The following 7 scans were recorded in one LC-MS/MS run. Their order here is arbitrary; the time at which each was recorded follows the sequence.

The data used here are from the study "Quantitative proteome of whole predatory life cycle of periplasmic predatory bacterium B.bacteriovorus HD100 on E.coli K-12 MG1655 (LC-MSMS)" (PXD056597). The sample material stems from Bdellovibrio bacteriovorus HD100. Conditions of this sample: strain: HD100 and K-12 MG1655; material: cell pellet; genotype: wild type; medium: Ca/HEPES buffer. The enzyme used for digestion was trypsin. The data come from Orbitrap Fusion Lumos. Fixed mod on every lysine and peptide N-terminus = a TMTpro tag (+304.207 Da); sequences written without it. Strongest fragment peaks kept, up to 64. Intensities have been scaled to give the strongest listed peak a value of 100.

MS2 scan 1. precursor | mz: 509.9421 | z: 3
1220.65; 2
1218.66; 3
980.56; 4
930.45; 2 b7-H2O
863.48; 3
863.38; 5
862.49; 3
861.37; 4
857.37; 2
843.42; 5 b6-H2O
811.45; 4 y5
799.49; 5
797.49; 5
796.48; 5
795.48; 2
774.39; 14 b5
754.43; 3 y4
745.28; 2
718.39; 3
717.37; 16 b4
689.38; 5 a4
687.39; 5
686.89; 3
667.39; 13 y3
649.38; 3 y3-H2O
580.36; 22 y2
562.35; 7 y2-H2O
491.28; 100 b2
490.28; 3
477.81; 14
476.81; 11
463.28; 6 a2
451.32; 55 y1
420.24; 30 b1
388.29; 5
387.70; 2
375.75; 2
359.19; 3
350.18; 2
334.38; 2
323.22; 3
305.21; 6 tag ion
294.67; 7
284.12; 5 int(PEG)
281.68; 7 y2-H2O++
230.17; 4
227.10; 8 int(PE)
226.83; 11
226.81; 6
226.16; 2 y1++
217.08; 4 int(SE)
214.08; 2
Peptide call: DAPEGSSEK
Chance of being right: 99%
tR = 33.6 min

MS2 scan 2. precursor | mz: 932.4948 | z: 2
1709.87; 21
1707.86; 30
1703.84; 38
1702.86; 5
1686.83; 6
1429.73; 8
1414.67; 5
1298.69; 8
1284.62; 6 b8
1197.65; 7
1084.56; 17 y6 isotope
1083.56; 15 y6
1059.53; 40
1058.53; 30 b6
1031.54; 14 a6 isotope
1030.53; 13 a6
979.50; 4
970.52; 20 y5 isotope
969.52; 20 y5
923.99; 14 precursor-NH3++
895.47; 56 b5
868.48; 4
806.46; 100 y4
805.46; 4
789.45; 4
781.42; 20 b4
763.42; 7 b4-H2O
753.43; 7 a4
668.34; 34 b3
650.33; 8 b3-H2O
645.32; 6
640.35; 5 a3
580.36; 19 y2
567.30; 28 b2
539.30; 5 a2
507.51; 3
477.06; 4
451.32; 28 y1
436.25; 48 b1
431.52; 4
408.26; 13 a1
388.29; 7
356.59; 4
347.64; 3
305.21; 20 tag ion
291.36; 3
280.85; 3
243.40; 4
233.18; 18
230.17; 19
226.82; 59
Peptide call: MMTLNYPEEK
Chance of being right: 99%
tR = 69.7 min

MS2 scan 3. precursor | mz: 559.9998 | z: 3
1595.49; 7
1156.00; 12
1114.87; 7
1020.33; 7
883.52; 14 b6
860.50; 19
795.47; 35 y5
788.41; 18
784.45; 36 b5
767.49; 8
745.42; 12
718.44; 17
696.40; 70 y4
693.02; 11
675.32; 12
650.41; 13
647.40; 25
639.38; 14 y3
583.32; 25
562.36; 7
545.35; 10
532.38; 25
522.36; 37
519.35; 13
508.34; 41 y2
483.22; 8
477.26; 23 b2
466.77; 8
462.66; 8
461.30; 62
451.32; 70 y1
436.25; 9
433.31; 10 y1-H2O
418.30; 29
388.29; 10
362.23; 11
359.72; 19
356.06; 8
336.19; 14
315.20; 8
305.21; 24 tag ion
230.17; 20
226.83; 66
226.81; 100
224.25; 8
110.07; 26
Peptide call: DGPPLVVGMGK
Chance of being right: 98%
tR = 71.0 min

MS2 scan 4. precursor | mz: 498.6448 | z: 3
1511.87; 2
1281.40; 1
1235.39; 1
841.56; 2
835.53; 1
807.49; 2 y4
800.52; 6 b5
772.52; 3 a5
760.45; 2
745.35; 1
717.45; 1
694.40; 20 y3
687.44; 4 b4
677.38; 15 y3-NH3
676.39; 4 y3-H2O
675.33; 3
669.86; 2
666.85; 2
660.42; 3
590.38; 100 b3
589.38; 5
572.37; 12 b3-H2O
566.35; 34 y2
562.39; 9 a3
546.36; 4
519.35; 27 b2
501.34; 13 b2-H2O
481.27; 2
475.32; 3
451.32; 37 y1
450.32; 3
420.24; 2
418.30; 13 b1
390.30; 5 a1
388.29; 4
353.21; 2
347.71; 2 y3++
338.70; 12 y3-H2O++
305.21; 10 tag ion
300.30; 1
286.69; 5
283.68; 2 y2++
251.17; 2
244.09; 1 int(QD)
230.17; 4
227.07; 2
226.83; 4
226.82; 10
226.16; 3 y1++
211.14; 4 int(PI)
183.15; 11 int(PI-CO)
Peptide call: LTAPIQDK
Chance of being right: 99%
tR = 59.6 min

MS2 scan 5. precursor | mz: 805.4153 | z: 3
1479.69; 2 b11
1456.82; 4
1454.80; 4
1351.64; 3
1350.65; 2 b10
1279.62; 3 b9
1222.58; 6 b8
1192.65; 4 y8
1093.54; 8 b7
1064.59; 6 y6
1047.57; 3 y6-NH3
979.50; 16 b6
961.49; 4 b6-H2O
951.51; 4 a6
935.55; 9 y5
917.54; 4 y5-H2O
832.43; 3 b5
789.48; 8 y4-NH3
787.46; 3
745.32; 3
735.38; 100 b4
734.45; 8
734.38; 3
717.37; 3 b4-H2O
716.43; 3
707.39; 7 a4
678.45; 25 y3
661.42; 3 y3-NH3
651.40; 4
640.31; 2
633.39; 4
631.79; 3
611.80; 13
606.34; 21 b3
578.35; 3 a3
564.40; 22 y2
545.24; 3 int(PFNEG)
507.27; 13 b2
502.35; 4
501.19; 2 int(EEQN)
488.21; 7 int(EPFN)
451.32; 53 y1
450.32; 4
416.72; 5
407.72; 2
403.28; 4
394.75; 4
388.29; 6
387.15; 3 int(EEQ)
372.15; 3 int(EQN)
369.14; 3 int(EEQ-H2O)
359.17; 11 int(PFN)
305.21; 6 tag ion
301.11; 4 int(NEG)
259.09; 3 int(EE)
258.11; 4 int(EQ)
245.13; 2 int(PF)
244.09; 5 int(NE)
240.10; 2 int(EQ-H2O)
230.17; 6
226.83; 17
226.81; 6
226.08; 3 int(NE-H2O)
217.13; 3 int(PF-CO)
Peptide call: SDVEPFNEGAEEQNLK
Chance of being right: 99%
tR = 61.8 min

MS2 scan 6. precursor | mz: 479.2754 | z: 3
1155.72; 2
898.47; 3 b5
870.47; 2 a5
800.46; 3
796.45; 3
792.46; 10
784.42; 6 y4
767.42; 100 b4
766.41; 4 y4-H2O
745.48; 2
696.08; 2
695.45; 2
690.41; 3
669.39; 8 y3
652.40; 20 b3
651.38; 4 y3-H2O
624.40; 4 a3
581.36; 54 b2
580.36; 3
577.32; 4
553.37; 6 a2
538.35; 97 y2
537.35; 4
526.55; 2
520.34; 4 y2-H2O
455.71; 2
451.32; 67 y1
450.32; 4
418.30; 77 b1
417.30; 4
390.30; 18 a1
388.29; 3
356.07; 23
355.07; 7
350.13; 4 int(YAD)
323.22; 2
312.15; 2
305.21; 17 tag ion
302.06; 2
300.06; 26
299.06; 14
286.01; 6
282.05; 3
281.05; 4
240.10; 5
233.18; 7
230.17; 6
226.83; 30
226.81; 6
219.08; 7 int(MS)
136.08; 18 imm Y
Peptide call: IYADMSK
Chance of being right: 99%
tR = 60.0 min

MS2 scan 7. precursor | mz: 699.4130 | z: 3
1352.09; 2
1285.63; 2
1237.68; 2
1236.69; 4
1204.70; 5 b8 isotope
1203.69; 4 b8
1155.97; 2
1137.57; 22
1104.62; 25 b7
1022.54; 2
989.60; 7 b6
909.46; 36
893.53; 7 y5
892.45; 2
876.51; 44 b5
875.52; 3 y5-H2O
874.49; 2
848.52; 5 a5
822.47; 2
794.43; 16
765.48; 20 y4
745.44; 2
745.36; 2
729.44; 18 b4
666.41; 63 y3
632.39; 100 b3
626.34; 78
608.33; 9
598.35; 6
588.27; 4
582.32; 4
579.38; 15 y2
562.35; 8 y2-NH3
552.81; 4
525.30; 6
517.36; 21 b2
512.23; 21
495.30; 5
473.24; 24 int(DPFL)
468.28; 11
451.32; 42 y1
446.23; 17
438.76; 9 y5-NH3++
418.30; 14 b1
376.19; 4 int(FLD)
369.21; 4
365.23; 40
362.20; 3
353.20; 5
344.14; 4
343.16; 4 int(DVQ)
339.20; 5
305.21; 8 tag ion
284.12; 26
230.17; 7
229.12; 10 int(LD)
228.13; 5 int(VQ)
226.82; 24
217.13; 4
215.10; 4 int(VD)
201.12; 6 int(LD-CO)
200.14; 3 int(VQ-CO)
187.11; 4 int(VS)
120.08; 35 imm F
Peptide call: LVDPFLDVQVSQK
Chance of being right: 99%
tR = 86.5 min